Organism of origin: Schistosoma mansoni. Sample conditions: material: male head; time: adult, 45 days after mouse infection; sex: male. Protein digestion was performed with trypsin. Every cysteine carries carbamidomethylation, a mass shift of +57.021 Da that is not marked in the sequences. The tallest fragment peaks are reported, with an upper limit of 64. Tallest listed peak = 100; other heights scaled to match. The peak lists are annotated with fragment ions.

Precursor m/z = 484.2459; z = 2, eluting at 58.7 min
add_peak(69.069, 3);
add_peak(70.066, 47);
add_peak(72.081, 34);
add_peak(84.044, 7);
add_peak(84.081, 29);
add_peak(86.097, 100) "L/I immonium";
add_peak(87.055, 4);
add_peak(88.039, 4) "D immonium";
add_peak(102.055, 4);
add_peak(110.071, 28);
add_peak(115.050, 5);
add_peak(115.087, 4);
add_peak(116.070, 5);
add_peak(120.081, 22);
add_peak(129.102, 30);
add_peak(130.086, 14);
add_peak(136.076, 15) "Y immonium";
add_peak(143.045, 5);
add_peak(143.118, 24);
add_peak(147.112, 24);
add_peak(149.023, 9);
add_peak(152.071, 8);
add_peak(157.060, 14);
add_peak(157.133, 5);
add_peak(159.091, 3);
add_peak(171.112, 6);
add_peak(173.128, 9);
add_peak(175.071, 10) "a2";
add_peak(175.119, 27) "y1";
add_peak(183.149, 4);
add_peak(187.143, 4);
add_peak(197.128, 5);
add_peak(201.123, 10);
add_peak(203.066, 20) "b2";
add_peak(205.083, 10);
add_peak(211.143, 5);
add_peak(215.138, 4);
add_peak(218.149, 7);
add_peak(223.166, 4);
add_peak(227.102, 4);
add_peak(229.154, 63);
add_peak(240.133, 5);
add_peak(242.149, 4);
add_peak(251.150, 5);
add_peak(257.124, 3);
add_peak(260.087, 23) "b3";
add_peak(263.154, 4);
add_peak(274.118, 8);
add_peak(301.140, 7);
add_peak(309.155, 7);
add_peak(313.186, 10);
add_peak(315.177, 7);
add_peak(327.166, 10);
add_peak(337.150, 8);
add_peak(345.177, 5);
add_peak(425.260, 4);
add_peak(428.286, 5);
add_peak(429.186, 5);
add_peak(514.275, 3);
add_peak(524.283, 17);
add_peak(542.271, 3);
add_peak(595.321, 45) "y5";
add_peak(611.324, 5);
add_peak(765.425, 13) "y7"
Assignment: SDGISGLYR
Match confidence: 98%
Next best: nothing close
PTMs: none
Calculated mass: 966.4771 Da
Error: +0.2 ppm
Matched intensity: 31%
Backbone bonds with an ion: 4 of 8
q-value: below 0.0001
Organism: Schistosoma mansoni
Observed mass: 966.477 Da
Residues the ladder does not order: S1-D2, S5-Y8